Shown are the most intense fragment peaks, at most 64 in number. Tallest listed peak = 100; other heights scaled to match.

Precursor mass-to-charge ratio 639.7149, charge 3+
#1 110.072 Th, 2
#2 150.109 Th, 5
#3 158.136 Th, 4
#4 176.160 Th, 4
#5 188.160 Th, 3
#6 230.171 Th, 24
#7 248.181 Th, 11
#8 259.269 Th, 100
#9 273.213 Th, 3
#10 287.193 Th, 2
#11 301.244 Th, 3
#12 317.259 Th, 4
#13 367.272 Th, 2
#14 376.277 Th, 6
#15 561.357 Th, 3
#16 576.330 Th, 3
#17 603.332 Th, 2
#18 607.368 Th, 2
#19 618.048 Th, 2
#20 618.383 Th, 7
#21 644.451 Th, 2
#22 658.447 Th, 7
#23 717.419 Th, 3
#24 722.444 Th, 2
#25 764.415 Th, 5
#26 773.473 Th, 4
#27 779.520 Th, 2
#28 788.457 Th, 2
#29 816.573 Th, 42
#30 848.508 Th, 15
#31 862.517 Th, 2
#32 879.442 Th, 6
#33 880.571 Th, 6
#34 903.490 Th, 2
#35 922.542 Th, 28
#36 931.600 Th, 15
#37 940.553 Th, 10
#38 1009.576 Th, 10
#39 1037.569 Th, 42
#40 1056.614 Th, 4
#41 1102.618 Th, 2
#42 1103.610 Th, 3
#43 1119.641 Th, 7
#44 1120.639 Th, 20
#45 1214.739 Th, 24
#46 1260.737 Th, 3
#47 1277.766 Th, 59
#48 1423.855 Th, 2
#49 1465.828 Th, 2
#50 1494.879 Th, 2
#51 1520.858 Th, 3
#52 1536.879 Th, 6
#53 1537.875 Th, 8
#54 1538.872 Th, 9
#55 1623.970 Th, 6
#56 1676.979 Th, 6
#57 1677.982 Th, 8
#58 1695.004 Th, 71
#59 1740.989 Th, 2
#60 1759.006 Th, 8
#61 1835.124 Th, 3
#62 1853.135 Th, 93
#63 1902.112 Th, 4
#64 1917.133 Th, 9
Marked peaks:
816.573: y3-64
1037.569: b5
922.542: b4
230.171: intact tag
931.600: y4-64
1009.576: a5
1917.133: precursor
618.383: precursor-64^3+
376.277: y1
880.571: y3
367.272: y2^2+
644.451: b2
779.520: a3
287.193: b1
Sequences that fit:
1. [TMT6plex]-GK[TMT6plex]YDDM[Oxidation]K[TMT6plex]K[TMT6plex] | probable, 90%
Modified residues: a TMT 6/10/11-plex tag on the N-terminus, a TMT 6/10/11-plex tag on K2, oxidation on M6, a TMT 6/10/11-plex tag on K7 and a TMT 6/10/11-plex tag on K8
Molecular formula: C74[13C]16H149N15[15N]4O23S
Precursor error: +0.8 ppm
Share of listed intensity explained: 26%
Observed mass: 1916.123 Da

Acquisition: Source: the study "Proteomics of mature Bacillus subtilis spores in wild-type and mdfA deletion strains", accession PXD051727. Derived from Bacillus subtilis PY79. The sample: strain: PY79; material: mature spores; extract: high pH reversed-phase peptide fraction; fraction: 5. enzyme=trypsin. Acquisition instrument: Orbitrap Fusion.